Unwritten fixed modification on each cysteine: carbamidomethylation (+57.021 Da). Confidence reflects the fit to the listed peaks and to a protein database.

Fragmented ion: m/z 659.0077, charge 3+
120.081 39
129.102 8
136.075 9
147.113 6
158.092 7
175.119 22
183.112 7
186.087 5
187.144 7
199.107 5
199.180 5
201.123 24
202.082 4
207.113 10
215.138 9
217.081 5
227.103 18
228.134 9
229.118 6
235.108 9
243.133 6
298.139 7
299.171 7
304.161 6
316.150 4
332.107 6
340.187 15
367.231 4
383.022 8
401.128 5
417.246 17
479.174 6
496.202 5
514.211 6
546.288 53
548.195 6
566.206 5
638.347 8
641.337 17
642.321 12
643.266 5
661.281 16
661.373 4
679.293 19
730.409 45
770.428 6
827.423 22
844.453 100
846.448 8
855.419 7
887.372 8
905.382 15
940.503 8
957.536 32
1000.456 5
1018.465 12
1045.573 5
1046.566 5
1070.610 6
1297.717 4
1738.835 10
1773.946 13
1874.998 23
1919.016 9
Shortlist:
1. FSEDSLPELLNAIEIER (99%)
Mods: none
Molecular formula: C87H139N21O31
Monoisotopic mass: 1973.9946 Da
Explained intensity: 75%
Bond coverage: 12 of 16
What each peak is: 120.081 (immonium F) | 158.092 (y1-NH3) | 175.119 (y1) | 183.112 (int. SL-H2O) | 186.087 (int. NA) | 199.107 (int. PE-CO) | 201.123 (int. SL) | 207.113 (a2) | 215.138 (int. EL-CO) | 217.081 (int. SE) | 227.103 (int. PE) | 228.134 (int. LN) | 235.108 (b2) | 243.133 (int. EL) | 298.139 (int. DSL-H2O) | 299.171 (int. LNA) | 304.161 (y2) | 316.150 (int. DSL) | 332.107 (int. SED) | 340.187 (int. LPE) | 417.246 (y3) | 479.174 (b4) | 546.288 (y4) | 548.195 (b5-H2O) | 566.206 (b5) | 638.347 (int. PELLNA) | 661.281 (b6-H2O) | 679.293 (b6) | 730.409 (y6) | 827.423 (y7-NH3) | 844.453 (y7) | 887.372 (b8-H2O) | 905.382 (b8) | 940.503 (y8-NH3) | 957.536 (y8) | 1000.456 (b9-H2O) | 1018.465 (b9) | 1070.610 (y9)

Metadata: Proteins were digested with trypsin. The instrument used was Orbitrap Exploris 480.